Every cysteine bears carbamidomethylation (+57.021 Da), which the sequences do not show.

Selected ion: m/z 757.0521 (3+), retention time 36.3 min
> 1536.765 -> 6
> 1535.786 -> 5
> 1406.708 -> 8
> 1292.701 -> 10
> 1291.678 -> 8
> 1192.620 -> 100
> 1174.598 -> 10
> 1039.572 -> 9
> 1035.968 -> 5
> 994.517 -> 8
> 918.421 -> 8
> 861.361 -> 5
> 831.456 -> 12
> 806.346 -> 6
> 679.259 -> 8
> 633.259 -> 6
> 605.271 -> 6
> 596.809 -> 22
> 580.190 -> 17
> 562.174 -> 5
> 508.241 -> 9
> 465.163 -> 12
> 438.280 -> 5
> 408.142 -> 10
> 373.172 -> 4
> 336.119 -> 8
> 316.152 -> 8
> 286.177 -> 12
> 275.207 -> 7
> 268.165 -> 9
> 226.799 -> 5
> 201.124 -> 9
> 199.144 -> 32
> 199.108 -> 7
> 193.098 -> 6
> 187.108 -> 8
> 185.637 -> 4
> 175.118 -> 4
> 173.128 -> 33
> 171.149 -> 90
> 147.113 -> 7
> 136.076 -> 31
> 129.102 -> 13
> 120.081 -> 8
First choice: VVSIDGYEDVPTYNEEALKK, probability 0.90
Modified residues: none | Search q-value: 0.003 | Taxon: Olea europaea
Identified fragments:
> 1536.765 -> 6 "unassigned"
> 1535.786 -> 5 "unassigned"
> 1406.708 -> 8 "y_12"
> 1292.701 -> 10 "unassigned"
> 1291.678 -> 8 "y_11"
> 1192.620 -> 100 "y_10"
> 1174.598 -> 10 "y_10-H2O"
> 1039.572 -> 9 "unassigned"
> 1035.968 -> 5 "unassigned"
> 994.517 -> 8 "y_8"
> 918.421 -> 8 "unassigned"
> 861.361 -> 5 "unassigned"
> 831.456 -> 12 "y_7"
> 806.346 -> 6 "unassigned"
> 679.259 -> 8 "unassigned"
> 633.259 -> 6 "unassigned"
> 605.271 -> 6 "unassigned"
> 596.809 -> 22 "y_10++"
> 580.190 -> 17 "unassigned"
> 562.174 -> 5 "unassigned"
> 508.241 -> 9 "unassigned"
> 465.163 -> 12 "DGYE internal"
> 438.280 -> 5 "unassigned"
> 408.142 -> 10 "YED internal"
> 373.172 -> 4 "SIDG internal"
> 336.119 -> 8 "DGY internal"
> 316.152 -> 8 "SID internal"
> 286.177 -> 12 "b_3"
> 275.207 -> 7 "y_2"
> 268.165 -> 9 "b_3-H2O"
> 226.799 -> 5 "unassigned"
> 201.124 -> 9 "SI internal"
> 199.144 -> 32 "b_2"
> 199.108 -> 7 "PT internal"
> 193.098 -> 6 "unassigned"
> 187.108 -> 8 "VS internal"
> 185.637 -> 4 "unassigned"
> 175.118 -> 4 "unassigned"
> 173.128 -> 33 "SI-CO internal"
> 171.149 -> 90 "a_2"
> 147.113 -> 7 "y_1"
> 136.076 -> 31 "immonium Y"
> 129.102 -> 13 "y_1-H2O"
> 120.081 -> 8 "unassigned"

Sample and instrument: The analysed material came from Olea europaea subsp. europaea. Sample details: strain: cultivar Galega vulgar, embryogenic line; material: conditioned culture medium (secretome). Protease used: trypsin. Acquisition instrument: Orbitrap Exploris 240.